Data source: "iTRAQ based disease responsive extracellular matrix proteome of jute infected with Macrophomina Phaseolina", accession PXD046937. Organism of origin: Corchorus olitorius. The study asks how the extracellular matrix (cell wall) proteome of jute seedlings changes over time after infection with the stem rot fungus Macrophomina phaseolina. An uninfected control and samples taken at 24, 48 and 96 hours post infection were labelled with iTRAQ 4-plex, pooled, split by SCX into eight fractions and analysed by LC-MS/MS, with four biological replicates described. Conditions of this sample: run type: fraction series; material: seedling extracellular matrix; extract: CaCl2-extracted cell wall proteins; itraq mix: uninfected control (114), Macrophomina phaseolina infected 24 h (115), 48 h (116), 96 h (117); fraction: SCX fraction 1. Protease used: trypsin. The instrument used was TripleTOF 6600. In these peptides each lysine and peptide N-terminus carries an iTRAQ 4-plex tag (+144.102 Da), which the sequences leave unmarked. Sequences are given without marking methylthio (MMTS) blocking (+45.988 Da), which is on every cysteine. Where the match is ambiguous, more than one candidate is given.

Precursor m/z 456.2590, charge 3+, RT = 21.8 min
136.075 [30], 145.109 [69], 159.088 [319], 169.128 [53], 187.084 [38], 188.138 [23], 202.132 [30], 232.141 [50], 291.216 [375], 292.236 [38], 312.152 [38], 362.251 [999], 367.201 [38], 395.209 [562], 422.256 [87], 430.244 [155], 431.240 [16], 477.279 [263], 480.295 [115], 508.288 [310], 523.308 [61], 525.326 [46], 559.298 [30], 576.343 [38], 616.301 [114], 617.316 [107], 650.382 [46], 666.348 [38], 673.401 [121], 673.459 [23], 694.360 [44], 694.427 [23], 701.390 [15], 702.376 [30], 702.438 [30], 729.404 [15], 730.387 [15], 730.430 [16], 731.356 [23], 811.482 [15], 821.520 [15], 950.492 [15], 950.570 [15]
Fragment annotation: 291.216 is y1 +K; 362.251 is y2 +A; 477.279 is y3 +D; 576.343 is y4 +V; 673.401 is y5 +P; 430.244 is y6++ +W; 232.141 is b1 +S; 395.209 is b2 +Y; 508.288 is b3 +I; 694.360 is b4 +W; 480.295 is a3; 136.075 is imm. Y; 145.109 is whole tag
Rank 1: SYIWPVDAK (99%)
Formula: C60[13C]6H99N13[15N]2O16 | Calculated monoisotopic mass: 1365.7536 Da | Error: +1.1 ppm | Protein: glycerophosphodiester phosphodiesterase (COLO4_09755, A0A1R3KB24) | Protein positions: 214-222 | Species: Corchorus olitorius